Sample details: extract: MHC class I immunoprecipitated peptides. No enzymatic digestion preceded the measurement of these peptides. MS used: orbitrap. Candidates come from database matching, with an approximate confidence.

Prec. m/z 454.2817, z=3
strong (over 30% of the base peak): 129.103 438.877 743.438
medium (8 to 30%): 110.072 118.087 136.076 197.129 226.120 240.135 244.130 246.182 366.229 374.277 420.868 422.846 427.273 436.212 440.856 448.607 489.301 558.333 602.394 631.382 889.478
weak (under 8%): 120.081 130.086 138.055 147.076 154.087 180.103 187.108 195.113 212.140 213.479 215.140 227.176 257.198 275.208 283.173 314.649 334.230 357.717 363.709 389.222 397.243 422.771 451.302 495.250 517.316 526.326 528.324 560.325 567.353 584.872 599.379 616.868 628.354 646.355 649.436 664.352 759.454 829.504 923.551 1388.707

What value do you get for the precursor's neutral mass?
Subtract 1.00728 from the m/z and multiply the result by 3: 1359.823 Da.

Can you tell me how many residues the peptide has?
Number of residues: 11.

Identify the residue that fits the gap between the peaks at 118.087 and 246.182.
They sit 128.095 apart, and that matches lysine (K) (residue mass 128.095).

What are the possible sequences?
KLM[+15.9949]KEILDKKV, 0.99

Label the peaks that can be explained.
y_1 = 118.087 | b_3++ = 195.113 | y_2 = 246.182 | y_3 = 374.277 | b_3 = 389.222 | parent-NH3+++ = 448.607 | y_4 = 489.301 | b_4 = 517.316 | y_9-CH4SO++ = 528.324 | b_9++ = 558.333 | y_9++ = 560.325 | y_10-CH4SO++ = 584.872 | y_5 = 602.394 | y_10++ = 616.868 | b_5-H2O = 628.354 | b_5 = 646.355 | b_6 = 759.454 | b_8-CH4SO = 923.551